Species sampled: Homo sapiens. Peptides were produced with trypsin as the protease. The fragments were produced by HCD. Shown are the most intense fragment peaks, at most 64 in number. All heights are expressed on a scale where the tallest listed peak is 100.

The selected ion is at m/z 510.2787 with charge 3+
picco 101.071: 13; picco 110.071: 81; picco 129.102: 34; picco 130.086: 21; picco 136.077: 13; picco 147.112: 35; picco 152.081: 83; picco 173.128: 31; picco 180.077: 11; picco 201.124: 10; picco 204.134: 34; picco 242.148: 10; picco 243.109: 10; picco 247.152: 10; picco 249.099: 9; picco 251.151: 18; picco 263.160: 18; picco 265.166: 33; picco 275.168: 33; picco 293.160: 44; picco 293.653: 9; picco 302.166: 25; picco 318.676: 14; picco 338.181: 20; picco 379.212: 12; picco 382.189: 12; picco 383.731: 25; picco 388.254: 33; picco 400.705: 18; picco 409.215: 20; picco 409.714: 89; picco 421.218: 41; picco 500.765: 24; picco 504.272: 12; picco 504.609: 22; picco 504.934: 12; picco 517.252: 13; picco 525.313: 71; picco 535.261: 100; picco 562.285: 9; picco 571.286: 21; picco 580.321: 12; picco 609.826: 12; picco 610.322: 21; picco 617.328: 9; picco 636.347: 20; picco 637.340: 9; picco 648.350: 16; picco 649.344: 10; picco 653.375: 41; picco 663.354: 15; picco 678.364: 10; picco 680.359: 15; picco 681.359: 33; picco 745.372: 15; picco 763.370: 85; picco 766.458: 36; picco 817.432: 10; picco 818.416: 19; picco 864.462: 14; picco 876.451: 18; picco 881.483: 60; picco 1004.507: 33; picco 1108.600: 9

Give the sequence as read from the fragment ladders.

Neutral precursor mass: 1527.814 Da, from m/z 510.2787 at charge 3+.

From the C-terminus, the y series, with water plus one proton (19.018) as its origin:
y1 147.112: +128.094 = K
y2 204.134: +57.022 = G
y3 275.168: +71.034 = A
y4 388.254: +113.086 = L/I
y5 525.313: +137.059 = H
y6 653.375: +128.062 = Q
y7 766.458: +113.083 = L/I
y8 881.483: +115.025 = D
y10 1108.600: +227.117 = a gap that could be L/I + N, or Q + V
Difference between MH+ and the last y ion: 420.22 = residues not identified by this step

Reading from the N-terminal end, the b series starts at a proton (1.007):
b1 180.077: +179.070 = H with the terminal +42.01
b2 293.160: +113.083 = L/I
b3 421.218: +128.058 = Q
b4 535.261: +114.043 = N
b5 648.350: +113.089 = L/I
b6 763.370: +115.020 = D
b7 876.451: +113.081 = L/I
b8 1004.507: +128.056 = Q

This spectrum was matched to (+42.01)-HIQNIDIQHLAGK, which has a computed mass of 1527.816 Da. Note that the steps do not separate L from I.

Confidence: almost certain
Peak assignments: 147.112 -> y1, 204.134 -> y2, 275.168 -> y3, 388.254 -> y4, 525.313 -> y5, 263.160 -> y5^2, 653.375 -> y6, 766.458 -> y7, 383.731 -> y7^2, 881.483 -> y8, 1108.600 -> y10, 180.077 -> b1, 293.160 -> b2, 421.218 -> b3, 535.261 -> b4, 648.350 -> b5, 763.370 -> b6, 382.189 -> b6^2, 876.451 -> b7, 1004.507 -> b8, 571.286 -> b9^2, 663.354 -> b11^2, 129.102 -> y1-H2O, 130.086 -> y1-NH3, 636.347 -> y6-NH3, 318.676 -> y6-NH3^2, 864.462 -> y8-NH3, 609.826 -> y11-H2O^2, 610.322 -> y11-NH3^2, 517.252 -> b4-H2O, 562.285 -> b9-H2O^2, 152.081 -> a1, 265.166 -> a2, 504.272 -> parent-H2O^3, 504.609 -> parent-NH3^3, 242.148 -> internal IQ, 243.109 -> internal QN, 251.151 -> internal HL, 101.071 -> imm(Q), 110.071 -> imm(H)